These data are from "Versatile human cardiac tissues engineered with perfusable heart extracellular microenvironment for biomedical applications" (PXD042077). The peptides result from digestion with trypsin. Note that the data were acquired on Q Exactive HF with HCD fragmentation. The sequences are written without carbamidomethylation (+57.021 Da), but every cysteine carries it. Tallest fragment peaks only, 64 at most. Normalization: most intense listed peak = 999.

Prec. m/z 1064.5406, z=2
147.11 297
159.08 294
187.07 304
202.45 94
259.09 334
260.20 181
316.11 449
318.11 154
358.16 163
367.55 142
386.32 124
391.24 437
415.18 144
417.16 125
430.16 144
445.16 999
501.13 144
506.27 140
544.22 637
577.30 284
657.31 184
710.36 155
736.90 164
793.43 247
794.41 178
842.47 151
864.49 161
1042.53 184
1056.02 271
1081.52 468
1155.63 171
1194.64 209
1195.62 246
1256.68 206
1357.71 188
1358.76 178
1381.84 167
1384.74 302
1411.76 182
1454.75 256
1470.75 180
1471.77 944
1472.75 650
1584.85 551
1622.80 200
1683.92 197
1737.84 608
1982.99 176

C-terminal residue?
Asparagine, written N.

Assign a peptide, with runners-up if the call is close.
DAEEVISQTIHTIADMIKN
Posterior probability: 99%

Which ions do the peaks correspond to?
* 1042.53 = y9
* 1155.63 = y10
* 1256.68 = y11
* 1384.74 = y12
* 1471.77 = y13
* 1584.85 = y14
* 1683.92 = y15
* 842.47 = y15^2
* 187.07 = b2
* 316.11 = b3
* 445.16 = b4
* 544.22 = b5
* 657.31 = b6
* 1454.75 = y13-NH3
* 710.36 = b13-H2O^2
* 1737.84 = b16-NH3
* 159.08 = a2
* 417.16 = a4
* 1056.02 = p-NH3^2
* 259.09 = int EE
* 318.11 = int ADM
* 358.16 = int EEV

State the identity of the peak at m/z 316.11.
m/z 316.11 represents b3, namely the first 3 residues (DAE), charge 1+.

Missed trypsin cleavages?
It contains 1, located after K18.

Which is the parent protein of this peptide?
Collagen alpha-1(VI) chain (A0A480QX91), residues 223 to 241; number of other genes with the same peptide: 5.

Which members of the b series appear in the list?
b2, b3, b4, b5 and b6.